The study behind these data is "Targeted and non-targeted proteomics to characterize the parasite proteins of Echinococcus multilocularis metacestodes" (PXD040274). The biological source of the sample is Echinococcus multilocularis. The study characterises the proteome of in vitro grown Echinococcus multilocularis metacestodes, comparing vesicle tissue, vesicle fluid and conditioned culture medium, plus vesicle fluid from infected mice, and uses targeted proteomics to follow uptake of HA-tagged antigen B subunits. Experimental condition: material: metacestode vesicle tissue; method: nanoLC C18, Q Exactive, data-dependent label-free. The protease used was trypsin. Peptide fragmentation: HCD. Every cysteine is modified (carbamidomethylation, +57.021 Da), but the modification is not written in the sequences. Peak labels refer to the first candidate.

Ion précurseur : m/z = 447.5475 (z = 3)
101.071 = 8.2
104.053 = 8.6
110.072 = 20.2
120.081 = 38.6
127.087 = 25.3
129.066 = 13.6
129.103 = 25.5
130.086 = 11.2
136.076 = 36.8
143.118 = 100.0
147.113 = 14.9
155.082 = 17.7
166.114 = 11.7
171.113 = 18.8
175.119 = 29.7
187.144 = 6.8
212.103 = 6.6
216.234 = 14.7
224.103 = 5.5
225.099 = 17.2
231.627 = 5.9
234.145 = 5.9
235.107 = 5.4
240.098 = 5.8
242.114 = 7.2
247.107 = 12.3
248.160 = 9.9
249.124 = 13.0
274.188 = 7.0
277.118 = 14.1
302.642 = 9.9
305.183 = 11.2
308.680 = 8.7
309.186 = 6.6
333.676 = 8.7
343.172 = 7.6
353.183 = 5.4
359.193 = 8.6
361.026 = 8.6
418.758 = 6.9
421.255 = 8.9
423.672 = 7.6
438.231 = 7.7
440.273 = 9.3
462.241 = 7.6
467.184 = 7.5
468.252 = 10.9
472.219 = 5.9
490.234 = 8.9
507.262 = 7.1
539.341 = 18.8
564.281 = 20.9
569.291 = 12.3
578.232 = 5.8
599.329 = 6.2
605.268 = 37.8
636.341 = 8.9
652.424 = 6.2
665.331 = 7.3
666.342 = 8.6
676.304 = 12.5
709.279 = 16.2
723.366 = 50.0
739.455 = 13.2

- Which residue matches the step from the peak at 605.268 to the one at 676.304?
  The difference is 71.036, which corresponds to alanine (A), residue mass 71.037.

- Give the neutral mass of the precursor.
  Computed: 1339.621 Da. Method: (m/z − 1.00728) × 3.

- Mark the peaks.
  147.11 (y1); 248.16 (y2); 507.26 (y4); 564.28 (y5); 665.33 (y6); 343.17 (b3); 605.27 (b5); 676.30 (b6); 129.10 (y1-H2O); 130.09 (y1-NH3); 359.19 (y3-NH3); 101.07 (imm(Q)); 104.05 (imm(M)); 120.08 (imm(F))

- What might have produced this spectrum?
  ARDFDATGMQTK
Assignment confidence: high
Alternative assignments: n/a
Likely co-fragmented peptide: GIGPTYASK (2+, m/z 447.24): 171.11 (b2); 234.15 (y2); 305.18 (y3); 569.29 (y5); 666.34 (y6); 723.37 (y7)